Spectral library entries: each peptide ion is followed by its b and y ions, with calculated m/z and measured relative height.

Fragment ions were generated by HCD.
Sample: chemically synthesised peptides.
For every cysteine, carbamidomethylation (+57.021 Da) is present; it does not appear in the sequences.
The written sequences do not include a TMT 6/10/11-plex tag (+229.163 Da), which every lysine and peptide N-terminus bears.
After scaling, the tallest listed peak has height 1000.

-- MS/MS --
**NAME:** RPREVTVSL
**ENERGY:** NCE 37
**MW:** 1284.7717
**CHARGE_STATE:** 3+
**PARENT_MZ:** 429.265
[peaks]
[132.102 1000] [y1]
[193.639 56] [b1++]
[219.134 778] [y2]
[318.202 56] [y3]
[320.216 315] [b3++]
[384.738 241] [b4++]
[386.271 130] [b1]
[434.272 222] [b5++]
[484.796 759] [b6++]
[534.330 352] [b7++]
[577.846 148] [b8++]

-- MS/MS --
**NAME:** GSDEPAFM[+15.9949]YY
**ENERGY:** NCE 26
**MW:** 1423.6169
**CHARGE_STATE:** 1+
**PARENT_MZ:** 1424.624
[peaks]
[287.192 30] [b1]
[374.224 40] [b2]
[489.251 820] [b3]
[492.180 30] [y3]
[618.293 1000] [b4]
[639.248 30] [y4]
[715.346 110] [b5]
[786.383 490] [b6]
[807.338 320] [y6]
[933.452 860] [b7]
[936.381 50] [y7]
[1080.487 470] [b8]
[1243.550 350] [b9]

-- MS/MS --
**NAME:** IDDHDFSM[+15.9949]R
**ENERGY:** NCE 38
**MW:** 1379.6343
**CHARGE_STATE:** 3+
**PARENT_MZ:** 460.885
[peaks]
[175.119 160] [y1]
[343.254 70] [b1]
[355.687 250] [b4++]
[409.186 50] [y3]
[413.201 540] [b5++]
[458.281 390] [b2]
[486.735 30] [b6++]
[530.251 20] [b7++]
[556.255 60] [y4]
[573.308 1000] [b3]
[671.282 60] [y5]
[710.367 20] [b4]
[825.394 20] [b5]

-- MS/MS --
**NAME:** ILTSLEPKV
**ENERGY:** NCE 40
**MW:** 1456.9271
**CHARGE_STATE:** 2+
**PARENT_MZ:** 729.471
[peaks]
[343.254 560] [b1]
[456.338 300] [b2]
[475.344 60] [y2]
[557.386 170] [b3]
[572.397 1000] [y3]
[644.418 240] [b4]
[670.931 60] [b8++]
[701.440 110] [y4]
[757.502 160] [b5]
[814.524 70] [y5]
[886.545 340] [b6]
[901.556 80] [y6]
[1002.603 90] [y7]
[1115.687 100] [y8]

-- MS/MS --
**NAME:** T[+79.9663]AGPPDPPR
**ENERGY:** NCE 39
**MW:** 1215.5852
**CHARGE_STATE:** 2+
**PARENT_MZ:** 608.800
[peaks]
[175.119 260] [y1]
[272.172 30] [y2]
[369.224 1000] [y3]
[411.184 50] [b1]
[482.221 20] [b2]
[539.243 50] [b3]
[735.378 10] [y7]
[806.416 10] [y8]
[848.375 80] [b6]

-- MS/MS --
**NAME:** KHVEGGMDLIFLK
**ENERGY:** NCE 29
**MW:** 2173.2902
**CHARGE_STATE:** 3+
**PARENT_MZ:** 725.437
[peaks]
[362.747 50] [b2++]
[376.276 110] [y1]
[412.281 70] [b3++]
[476.803 110] [b4++]
[489.360 100] [y2]
[505.313 30] [b5++]
[533.824 30] [b6++]
[587.428 10] [b1]
[599.344 50] [b7++]
[636.428 220] [y3]
[656.858 390] [b8++]
[713.400 330] [b9++]
[725.912 1000] [y11++]
[749.512 100] [y4]
[769.942 290] [b10++]
[843.476 80] [b11++]
[862.596 60] [y5]
[900.018 30] [b12++]
[977.623 20] [y6]
[1222.707 20] [y9]

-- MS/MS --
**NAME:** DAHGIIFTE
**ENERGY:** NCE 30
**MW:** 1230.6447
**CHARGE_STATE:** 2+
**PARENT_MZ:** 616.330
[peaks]
[148.060 40] [y1]
[249.108 180] [y2]
[305.661 440] [b4++]
[345.197 30] [b1]
[362.203 1000] [b5++]
[396.177 90] [y3]
[416.234 30] [b2]
[418.745 950] [b6++]
[492.279 240] [b7++]
[509.261 20] [y4]
[542.803 100] [b8++]
[553.293 80] [b3]
[610.315 150] [b4]
[723.399 310] [b5]
[836.483 210] [b6]
[983.551 50] [b7]

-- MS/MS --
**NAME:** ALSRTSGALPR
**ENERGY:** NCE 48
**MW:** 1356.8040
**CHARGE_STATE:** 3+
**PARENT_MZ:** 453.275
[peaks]
[175.119 886] [y1]
[193.132 29] [y3++]
[272.172 614] [y2]
[301.207 1000] [b1]
[329.216 86] [b4++]
[385.256 114] [y3]
[414.291 557] [b2]
[423.256 29] [b6++]
[451.766 257] [b7++]
[456.293 114] [y4]
[487.285 143] [b8++]
[501.323 229] [b3]
[513.314 286] [y5]
[529.309 43] [y10++]
[600.346 271] [y6]
[701.394 171] [y7]
[857.495 14] [y8]
[902.526 114] [b7]
[973.563 14] [b8]

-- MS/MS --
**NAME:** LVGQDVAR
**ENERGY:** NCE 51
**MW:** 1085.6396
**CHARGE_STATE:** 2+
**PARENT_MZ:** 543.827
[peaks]
[175.119 1000] [y1]
[246.156 140] [y2]
[343.254 640] [b1]
[345.224 490] [y3]
[442.323 290] [b2]
[460.251 40] [y4]
[499.344 230] [b3]
[588.310 20] [y5]
[627.403 120] [b4]
[645.331 60] [y6]
[742.430 340] [b5]
[744.400 60] [y7]